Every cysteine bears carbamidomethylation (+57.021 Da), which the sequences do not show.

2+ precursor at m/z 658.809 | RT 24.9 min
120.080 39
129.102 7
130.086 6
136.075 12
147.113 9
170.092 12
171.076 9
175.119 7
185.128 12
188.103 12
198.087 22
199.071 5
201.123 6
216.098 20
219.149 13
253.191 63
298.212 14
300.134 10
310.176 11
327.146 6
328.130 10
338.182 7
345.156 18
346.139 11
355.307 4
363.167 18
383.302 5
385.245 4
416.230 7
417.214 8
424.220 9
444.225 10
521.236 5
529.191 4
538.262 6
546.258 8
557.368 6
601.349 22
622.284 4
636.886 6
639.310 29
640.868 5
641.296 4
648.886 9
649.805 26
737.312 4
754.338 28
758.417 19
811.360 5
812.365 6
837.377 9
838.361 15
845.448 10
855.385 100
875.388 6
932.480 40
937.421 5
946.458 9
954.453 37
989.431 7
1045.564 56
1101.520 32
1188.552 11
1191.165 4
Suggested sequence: QSFVTDTNNYK
Estimated confidence: 0.99
PTMs: none
Monoisotopic mass: 1315.6044 Da
Explained intensity: 58%
Backbone bonds with an ion: 10 of 10
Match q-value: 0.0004
Protein match: Endonuclease/exonuclease/phosphatase (Fjoh_0074, A5FNW0)
Observed mass: 1315.603 Da
Peptide ends: one end was not made by the enzyme
What each peak is:
- y7, 855.385
- immonium F, 120.080
- y8, 954.453
- y9, 1101.520
- y5, 639.310
- y6, 754.338
- precursor-H2O++, 649.805
- b2-H2O, 198.087
- b2, 216.098
- b3-H2O, 345.156
- b3, 363.167
- y7-NH3, 838.361
- immonium Y, 136.075
- a2, 188.103
- y2, 310.176
- y10, 1188.552
- b3-NH3, 346.139
- b4-H2O, 444.225
- y7-H2O, 837.377
- y3, 424.220
- y1, 147.113
- b5-NH3, 546.258
- y1-H2O, 129.102
- b9-H2O, 989.431
- y1-NH3, 130.086
- y4, 538.262
- int VT, 201.123
- b8-H2O, 875.388
- y4-NH3, 521.236
- y8-NH3, 937.421
- b2-NH3, 199.071
- y6-NH3, 737.312
- y5-NH3, 622.284

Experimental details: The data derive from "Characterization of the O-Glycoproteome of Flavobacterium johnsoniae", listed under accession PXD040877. The sample was obtained from Flavobacterium johnsoniae UW101. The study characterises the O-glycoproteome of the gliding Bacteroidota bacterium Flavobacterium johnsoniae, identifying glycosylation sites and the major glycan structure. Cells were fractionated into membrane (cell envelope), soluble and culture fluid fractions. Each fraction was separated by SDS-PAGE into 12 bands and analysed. Sample conditions: strain: UW101; extract: SDS-PAGE gel bands, trypsin digest. The protease here was trypsin. Instrument of acquisition: Orbitrap Fusion Lumos.